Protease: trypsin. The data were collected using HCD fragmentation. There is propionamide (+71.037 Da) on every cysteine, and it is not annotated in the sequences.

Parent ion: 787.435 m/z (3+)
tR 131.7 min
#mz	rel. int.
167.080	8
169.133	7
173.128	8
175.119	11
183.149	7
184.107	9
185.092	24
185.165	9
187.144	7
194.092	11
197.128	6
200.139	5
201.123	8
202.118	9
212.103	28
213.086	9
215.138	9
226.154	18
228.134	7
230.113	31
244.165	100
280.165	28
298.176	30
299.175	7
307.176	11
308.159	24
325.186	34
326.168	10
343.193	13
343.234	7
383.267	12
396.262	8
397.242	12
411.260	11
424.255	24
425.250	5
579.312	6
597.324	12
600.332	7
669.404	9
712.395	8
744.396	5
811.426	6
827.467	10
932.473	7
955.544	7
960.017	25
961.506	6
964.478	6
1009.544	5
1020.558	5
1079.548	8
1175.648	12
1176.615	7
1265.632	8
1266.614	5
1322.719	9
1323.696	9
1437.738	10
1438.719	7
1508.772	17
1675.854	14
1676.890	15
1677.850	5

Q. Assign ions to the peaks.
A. [(244.165, "y2 +PK"), (343.234, "y3 +V"), (600.332, "y5 +EQ"), (827.467, "y7 +NI"), (955.544, "y8 +K"), (1175.648, "y10 +GY"), (1322.719, "y11 +F"), (1437.738, "y12 +D"), (1508.772, "y13 +A"), (811.426, "y14^2 +I"), (960.017, "y17^2 +PSL"), (230.113, "b2 +QT"), (343.193, "b3 +I"), (1009.544, "b18^2"), (226.154, "y2-H2O"), (579.312, "y10-H2O^2"), (212.103, "b2-H2O"), (213.086, "b2-NH3"), (325.186, "b3-H2O"), (326.168, "b3-NH3"), (424.255, "b4-H2O"), (1020.558, "b10-H2O"), (202.118, "a2"), (167.080, "PS-H2O internal"), (169.133, "VP-CO internal"), (173.128, "SL-CO internal"), (185.092, "PS internal"), (187.144, "TI-CO internal"), (197.128, "VP internal"), (200.139, "NI-CO internal"), (201.123, "SL internal"), (215.138, "TI internal"), (228.134, "NI internal"), (280.165, "PSL-H2O internal"), (298.176, "PSL internal"), (397.242, "IVPS internal"), (411.260, "TIVP internal"), (597.324, "PSLIAD internal")]

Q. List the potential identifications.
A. QTIVPSLIADFGYKNIEQVPK (confidence 99%)

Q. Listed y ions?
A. y2, y3, y5, y7, y8, y10, y11, y12, y13, y14 and y17.

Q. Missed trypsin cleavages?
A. 1 missed: after K14.